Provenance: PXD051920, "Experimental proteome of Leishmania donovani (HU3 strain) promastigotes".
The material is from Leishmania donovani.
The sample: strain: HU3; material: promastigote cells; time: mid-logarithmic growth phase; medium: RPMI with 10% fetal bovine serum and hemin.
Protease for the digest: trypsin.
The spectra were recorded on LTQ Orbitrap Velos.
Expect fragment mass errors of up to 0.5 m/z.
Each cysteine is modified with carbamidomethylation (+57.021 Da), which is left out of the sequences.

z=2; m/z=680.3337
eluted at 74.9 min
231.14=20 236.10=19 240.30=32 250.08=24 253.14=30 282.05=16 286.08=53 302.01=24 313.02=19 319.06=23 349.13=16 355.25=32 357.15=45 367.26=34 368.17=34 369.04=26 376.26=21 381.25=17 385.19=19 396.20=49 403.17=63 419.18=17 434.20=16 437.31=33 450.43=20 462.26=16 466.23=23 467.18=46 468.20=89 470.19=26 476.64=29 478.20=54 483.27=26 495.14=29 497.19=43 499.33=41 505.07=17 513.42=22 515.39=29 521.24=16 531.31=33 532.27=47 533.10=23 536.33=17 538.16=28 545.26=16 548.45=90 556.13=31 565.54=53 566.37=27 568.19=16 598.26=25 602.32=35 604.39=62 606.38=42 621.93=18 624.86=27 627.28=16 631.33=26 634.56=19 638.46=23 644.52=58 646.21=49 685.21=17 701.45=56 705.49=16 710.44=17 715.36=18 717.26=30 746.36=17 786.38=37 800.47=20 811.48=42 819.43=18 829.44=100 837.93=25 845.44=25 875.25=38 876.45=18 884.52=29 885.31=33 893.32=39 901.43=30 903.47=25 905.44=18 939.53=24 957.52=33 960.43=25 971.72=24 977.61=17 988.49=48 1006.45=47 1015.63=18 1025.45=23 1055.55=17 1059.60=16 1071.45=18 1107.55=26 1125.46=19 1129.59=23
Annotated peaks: 253.14 = y(2), 467.18 = y(4), 604.39 = y(5), 701.45 = y(6), 829.44 = y(7), 957.52 = y(8), 1129.59 = y(10), 565.54 = y(10)^2, 231.14 = b(2), 302.01 = b(3), 403.17 = b(4), 531.31 = b(5), 893.32 = b(8), 1006.45 = b(9), 1107.55 = b(10), 939.53 = y(8)-H2O, 385.19 = b(4)-H2O
Putative IDs:
#1 DDATQKPHLTSF - secure, 99%
Modified residues: none
Elemental formula: C59H90N16O21
Theoretical neutral mass: 1358.6466 Da
Mass error: +4.6 ppm
Explained intensity: 23%
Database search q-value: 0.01
Observed mass: 1358.653 Da
Termini: one end was not made by the enzyme